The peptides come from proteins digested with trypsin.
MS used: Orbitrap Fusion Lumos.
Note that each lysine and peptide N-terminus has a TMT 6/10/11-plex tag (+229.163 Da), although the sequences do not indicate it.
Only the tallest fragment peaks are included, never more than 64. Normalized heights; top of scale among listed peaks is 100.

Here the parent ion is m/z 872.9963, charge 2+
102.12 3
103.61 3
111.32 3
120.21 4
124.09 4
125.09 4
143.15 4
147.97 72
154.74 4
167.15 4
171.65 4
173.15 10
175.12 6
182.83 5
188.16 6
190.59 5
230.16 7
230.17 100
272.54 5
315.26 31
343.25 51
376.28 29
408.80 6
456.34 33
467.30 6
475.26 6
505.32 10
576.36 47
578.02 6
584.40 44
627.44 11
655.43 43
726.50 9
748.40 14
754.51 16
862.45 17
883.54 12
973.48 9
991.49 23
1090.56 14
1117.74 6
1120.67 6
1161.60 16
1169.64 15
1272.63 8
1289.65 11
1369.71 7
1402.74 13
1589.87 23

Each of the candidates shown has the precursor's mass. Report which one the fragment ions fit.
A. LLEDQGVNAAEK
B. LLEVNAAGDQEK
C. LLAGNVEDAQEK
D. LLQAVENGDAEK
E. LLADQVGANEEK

LLQAVENGDAEK, candidate D. The b and y ions that match come to 9 for A, 8 for B, 9 for C, 18 for D and 8 for E.

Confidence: high
Identified fragments: 230.17: cleaved tag; 315.26: a1; 343.25: b1; 376.28: y1; 456.34: b2; 505.32: y2; 576.36: y3; 584.40: b3; 627.44: a4; 655.43: b4; 726.50: a5; 748.40: y5; 754.51: b5; 862.45: y6; 883.54: b6; 973.48: y7-18; 991.49: y7; 1090.56: y8; 1161.60: y9; 1169.64: b9; 1272.63: y10-17; 1289.65: y10; 1369.71: b11; 1402.74: y11